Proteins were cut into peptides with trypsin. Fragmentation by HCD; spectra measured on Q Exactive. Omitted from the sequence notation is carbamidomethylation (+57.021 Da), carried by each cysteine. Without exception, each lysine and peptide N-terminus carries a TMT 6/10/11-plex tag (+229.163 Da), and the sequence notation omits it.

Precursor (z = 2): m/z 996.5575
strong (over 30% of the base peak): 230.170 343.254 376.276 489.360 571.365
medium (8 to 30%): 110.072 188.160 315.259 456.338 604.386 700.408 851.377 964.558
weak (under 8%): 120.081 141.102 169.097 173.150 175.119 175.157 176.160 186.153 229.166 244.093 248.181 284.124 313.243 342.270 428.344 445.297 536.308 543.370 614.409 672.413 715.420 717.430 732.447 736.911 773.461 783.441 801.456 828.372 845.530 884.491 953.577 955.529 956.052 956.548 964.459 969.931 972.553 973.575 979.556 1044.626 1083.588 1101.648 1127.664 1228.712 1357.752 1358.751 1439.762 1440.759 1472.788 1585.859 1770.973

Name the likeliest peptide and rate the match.
IIDETM[Oxidation]AQLQDLK
Confidence in the match: high, 99%

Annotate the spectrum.
whole tag at 230.17, int(QD) at 244.09, a1+ at 315.26, b1+ at 343.25, y1+ at 376.28, a2+ at 428.34, b2+ at 456.34, y2+ at 489.36, a3+ at 543.37, b3+ at 571.37, y3+ at 604.39, a4+ at 672.41, b4+ at 700.41, y4-NH3+ at 715.42, y4+ at 732.45, a5+ at 773.46, b5-H2O+ at 783.44, b5+ at 801.46, y5+ at 845.53, b6-CH4SO+ at 884.49, b7-CH4SO+ at 955.53, prec-CH4SO++ at 964.56, y7+ at 1044.63, b8-CH4SO+ at 1083.59, y8-CH4SO+ at 1127.66, y9-CH4SO+ at 1228.71, y10-CH4SO+ at 1357.75, y10-CH4SO+ isotope at 1358.75, b11-CH4SO+ at 1439.76, b11-CH4SO+ isotope at 1440.76, y11-CH4SO+ at 1472.79, y12-CH4SO+ at 1585.86

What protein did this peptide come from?
Structural maintenance of chromosomes protein 1A (Smc1a, Q9CU62), residues 862 to 874.

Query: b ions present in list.
b1, b2, b3, b4 and b5.